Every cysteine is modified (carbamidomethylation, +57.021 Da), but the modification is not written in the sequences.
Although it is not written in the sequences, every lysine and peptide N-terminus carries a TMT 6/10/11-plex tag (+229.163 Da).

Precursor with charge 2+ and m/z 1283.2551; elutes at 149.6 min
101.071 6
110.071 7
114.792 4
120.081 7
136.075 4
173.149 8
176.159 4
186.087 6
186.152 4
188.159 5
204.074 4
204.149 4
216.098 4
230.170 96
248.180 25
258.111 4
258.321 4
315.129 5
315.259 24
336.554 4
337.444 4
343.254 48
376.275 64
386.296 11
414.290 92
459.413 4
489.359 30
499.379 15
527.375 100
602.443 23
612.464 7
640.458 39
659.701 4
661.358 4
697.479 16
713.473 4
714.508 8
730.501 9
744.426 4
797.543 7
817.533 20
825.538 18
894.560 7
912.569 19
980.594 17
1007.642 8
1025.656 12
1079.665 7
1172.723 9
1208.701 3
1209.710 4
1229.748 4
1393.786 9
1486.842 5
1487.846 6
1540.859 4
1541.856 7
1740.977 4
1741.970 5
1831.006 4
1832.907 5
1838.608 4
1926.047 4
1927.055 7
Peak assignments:
* 376.275 = y1
* 489.359 = y2
* 602.443 = y3
* 730.501 = y4
* 817.533 = y5
* 980.594 = y6
* 1079.665 = y7
* 1208.701 = y8
* 1393.786 = y10
* 1540.859 = y11
* 1740.977 = y13
* 1926.047 = y15
* 343.254 = b1
* 414.290 = b2
* 527.375 = b3
* 640.458 = b4
* 697.479 = b5
* 825.538 = b6
* 912.569 = b7
* 1025.656 = b8
* 1172.723 = b9
* 1229.748 = b10
* 1486.842 = b12
* 713.473 = y4-NH3
* 894.560 = b7-H2O
* 1007.642 = b8-H2O
* 315.259 = a1
* 386.296 = a2
* 499.379 = a3
* 612.464 = a4
* 797.543 = a6
* 186.087 = internal GQ
* 216.098 = internal QS
* 315.129 = internal GQE
* 101.071 = imm(Q)
* 120.081 = imm(F)
* 136.075 = imm(Y)
* 230.170 = tag ion
* 1209.710 = y8 isotope
* 1487.846 = b12 isotope
* 1541.856 = y11 isotope
* 1741.970 = y13 isotope
* 1927.055 = y15 isotope
Best match: LALIGQSLFGQEVYSQLLK
Estimated confidence: 99%
Next best: none in contention
Elemental formula: C114[13C]8H199N25[15N]2O32 | Calculated monoisotopic mass: 2564.4984 Da | Mass error: -1.1 ppm | Share of listed intensity explained: 87% | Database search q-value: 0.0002 | Source protein: Mitochondrial 10-formyltetrahydrofolate dehydrogenase (Aldh1l2, Q8K009) | Residues: 25-43

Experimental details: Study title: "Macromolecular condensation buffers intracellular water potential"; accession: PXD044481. The sample analysed here came from Mus musculus. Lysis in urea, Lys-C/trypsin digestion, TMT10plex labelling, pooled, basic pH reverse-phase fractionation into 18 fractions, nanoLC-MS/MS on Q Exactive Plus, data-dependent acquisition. Protein cleavage by trypsin. Ion dissociation was performed by HCD.